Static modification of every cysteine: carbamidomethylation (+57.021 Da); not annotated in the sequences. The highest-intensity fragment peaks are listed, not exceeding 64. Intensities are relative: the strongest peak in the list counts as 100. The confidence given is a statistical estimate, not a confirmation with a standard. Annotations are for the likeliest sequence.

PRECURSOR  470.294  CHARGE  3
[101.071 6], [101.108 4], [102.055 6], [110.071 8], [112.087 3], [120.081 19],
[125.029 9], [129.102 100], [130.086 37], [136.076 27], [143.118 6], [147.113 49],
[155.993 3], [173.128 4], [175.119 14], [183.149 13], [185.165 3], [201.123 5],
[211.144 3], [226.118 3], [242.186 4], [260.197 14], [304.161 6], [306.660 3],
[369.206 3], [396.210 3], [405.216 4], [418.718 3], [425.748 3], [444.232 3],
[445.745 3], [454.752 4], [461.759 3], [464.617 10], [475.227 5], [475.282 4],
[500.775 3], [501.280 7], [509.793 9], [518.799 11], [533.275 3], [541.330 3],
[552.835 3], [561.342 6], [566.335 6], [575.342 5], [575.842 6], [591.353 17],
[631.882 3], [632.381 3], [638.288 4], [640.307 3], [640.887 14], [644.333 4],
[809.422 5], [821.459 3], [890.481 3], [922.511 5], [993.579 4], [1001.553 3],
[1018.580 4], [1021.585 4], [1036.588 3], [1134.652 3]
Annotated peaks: 147.113 [y1 +K], 260.197 [y2 +L], 591.353 [y10++], 640.887 [y11++ +V], 369.206 [b6++], 425.748 [b7++ +L], 475.282 [b8++ +V], 1036.588 [b9 +S], 518.799 [b9++], 575.342 [b10++ +I], 631.882 [b11++ +L], 129.102 [y1-H2O], 130.086 [y1-NH3], 242.186 [y2-H2O], 211.144 [b2-NH3], 1018.580 [b9-H2O], 509.793 [b9-H2O++], 566.335 [b10-H2O++], 101.108 [a1], 464.617 [parent-NH3+++], 110.071 [imm H], 112.087 [imm R-NH3], 575.842 [b10++ isotope], 632.381 [b11++ isotope]
Candidates, best first:
- KVTHRDLVSILK | 99%
PTMs: none
Molecular formula: C63H113N19O17
Calculated monoisotopic mass: 1407.8562 Da
Cleavages seen: 8 of 11

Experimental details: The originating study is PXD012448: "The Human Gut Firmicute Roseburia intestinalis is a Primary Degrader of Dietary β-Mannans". The material is from Roseburia intestinalis L1-82. Conditions of this sample: strain: L1-82; genome: PRJNA30005; medium: YCFA with 0.5% glucose; time: mid-exponential phase. Enzyme: trypsin. The instrument was Q Exactive, and the fragmentation method was HCD.